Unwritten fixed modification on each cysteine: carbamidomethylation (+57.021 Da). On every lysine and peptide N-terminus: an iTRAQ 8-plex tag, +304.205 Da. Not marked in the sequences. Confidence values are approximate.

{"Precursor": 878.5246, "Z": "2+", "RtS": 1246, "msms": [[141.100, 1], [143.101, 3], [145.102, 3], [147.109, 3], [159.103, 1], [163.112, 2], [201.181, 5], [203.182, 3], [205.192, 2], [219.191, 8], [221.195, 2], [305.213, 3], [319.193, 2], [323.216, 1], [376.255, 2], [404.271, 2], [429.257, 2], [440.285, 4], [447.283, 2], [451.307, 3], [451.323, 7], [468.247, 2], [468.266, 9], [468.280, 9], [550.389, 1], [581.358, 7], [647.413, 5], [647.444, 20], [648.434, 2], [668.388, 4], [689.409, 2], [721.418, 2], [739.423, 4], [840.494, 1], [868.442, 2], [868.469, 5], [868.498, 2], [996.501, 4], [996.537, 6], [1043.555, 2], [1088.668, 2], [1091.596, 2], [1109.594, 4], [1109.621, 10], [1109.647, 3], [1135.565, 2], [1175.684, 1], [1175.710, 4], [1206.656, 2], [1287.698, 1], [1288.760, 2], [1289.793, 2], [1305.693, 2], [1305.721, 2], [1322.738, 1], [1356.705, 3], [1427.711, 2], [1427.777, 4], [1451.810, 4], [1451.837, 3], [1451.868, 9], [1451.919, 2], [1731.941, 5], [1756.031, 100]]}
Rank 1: YISAEQLPVK (0.99)
Formula: C67[13C]14H134N18[15N]2O22 | Calculated monoisotopic mass: 1755.0392 Da | Precursor error: -2.6 ppm | Bond coverage: 9 of 9 | Taxon: Arachis hypogaea
Interpreted peaks:
- 305.213: intact tag
- 440.285: a1
- 451.323: y1
- 468.247: EQLP internal
- 468.280: b1
- 550.389: y2
- 581.358: b2
- 647.444: y3
- 668.388: b3
- 721.418: b4-H2O
- 739.423: b4
- 868.469: b5
- 996.537: b6
- 1088.668: y7
- 1091.596: b7-H2O
- 1109.621: b7
- 1175.684: y8
- 1206.656: b8
- 1288.760: y9
- 1305.721: b9
- 1756.031: prec

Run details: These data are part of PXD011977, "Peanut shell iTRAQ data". Organism(s): Arachis hypogaea. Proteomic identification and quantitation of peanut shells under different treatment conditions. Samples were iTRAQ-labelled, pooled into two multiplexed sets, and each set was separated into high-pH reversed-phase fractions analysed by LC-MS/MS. Sample conditions: run type: fraction series; material: shell; extract: high-pH reversed-phase peptide fraction; itraq channels: mixed treatment conditions. Proteins were subjected to digestion with trypsin. The instrument in this experiment was TripleTOF 5600.